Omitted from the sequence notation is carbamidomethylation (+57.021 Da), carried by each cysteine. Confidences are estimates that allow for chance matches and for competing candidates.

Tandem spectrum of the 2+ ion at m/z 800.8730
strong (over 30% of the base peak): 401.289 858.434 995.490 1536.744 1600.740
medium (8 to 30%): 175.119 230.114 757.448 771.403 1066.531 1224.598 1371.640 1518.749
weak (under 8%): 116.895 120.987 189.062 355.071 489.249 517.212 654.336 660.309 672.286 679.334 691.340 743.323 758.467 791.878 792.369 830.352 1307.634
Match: TQM[Oxidation]SAAHSPEQIER, confident
Modifications: oxidation on M3; Molecular formula: C64H105N21O25S; Backbone bonds with an ion: 7 of 13
Ion assignments: y1 at 175.119, b2 at 230.114, y8-H2O++ at 489.249, b5-H2O at 517.212, b7 at 743.323, y6 at 771.403, precursor-H2O++ at 791.878, precursor-NH3++ at 792.369, b8 at 830.352, y7 at 858.434, y8 at 995.490, y9 at 1066.531, y11 at 1224.598, y12-CH4SO at 1307.634, y12 at 1371.640, precursor at 1600.740

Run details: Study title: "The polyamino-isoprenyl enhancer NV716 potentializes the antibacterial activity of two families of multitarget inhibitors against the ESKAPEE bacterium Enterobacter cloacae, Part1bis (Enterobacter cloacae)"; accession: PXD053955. The sample material stems from Enterobacter cloacae. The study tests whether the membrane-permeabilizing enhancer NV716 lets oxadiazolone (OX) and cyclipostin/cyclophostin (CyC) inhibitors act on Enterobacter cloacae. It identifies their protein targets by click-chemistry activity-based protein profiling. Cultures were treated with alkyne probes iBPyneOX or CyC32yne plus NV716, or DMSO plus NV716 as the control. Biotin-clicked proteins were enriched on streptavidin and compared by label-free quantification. Conditions of this sample: strain: ATCC 23355; material: cell lysate; extract: streptavidin enrichment of click-labelled proteins. The peptides come from proteins digested with trypsin. MS used: Q Exactive Plus. Processing: isotope clusters collapsed and converted to charge 1; other peaks left as measured.